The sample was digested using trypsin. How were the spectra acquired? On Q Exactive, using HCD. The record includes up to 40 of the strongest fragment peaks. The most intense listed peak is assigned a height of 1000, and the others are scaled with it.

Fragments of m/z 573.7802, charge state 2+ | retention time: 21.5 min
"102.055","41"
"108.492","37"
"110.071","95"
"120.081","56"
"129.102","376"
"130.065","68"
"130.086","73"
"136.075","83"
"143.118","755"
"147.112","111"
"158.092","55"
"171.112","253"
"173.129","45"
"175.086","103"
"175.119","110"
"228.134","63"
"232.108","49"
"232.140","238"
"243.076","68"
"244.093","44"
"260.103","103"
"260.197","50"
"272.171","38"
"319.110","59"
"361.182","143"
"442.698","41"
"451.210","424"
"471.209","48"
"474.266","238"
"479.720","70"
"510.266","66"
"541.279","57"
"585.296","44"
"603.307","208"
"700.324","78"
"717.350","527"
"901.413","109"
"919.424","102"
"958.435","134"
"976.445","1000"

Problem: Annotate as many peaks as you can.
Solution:
102.055,imm. E
143.118,a2+
158.092,y1-NH3+
171.112,b2+
175.119,y1+
228.134,b3+
232.108,internal GW[Oxidation]-CO
232.140,y2+
244.093,internal NE
260.103,internal GW[Oxidation]
361.182,y3+
451.210,y7-H2O++
474.266,y4+
479.720,y8-H2O++
585.296,y5-H2O+
603.307,y5+
700.324,y6-NH3+
717.350,y6+
901.413,y7-H2O+
919.424,y7+
958.435,y8-H2O+
976.445,y8+

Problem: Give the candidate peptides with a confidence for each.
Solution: AVGW[Oxidation]NELEGR [strong, 90%]

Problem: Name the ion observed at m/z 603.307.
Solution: m/z 603.307 is y5+: the last 5 residues (ELEGR), charge 1+.

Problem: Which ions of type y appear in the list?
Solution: y1, y2, y3, y4, y5, y6, y7 and y8.

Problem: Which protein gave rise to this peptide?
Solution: Pterin-4-alpha-carbinolamine dehydratase (PCBD1, P61457), residues 22 to 31.